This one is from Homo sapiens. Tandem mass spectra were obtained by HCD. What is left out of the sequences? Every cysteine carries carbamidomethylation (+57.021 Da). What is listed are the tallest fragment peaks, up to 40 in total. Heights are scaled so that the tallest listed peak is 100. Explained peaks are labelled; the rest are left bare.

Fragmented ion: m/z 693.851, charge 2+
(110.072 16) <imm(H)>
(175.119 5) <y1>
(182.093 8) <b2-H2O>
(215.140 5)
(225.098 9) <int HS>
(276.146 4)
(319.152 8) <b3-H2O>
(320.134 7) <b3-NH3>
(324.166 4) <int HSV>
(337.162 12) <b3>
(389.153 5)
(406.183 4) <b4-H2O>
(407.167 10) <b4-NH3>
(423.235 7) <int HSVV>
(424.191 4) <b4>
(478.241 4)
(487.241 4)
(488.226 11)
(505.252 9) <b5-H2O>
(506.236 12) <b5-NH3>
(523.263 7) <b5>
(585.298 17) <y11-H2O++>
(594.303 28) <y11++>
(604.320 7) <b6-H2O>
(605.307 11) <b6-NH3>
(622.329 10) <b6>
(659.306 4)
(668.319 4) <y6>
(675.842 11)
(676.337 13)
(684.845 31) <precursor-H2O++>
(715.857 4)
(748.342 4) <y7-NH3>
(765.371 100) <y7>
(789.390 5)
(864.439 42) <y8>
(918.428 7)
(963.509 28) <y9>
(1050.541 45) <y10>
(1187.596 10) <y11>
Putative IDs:
* QAHSVVPGSFMAR, secure
Modifications: none
Molecular formula: C60H95N19O17S
Theoretical neutral mass: 1385.6874 Da
Cleavages seen: 7 of 12
Protein's organism: Homo sapiens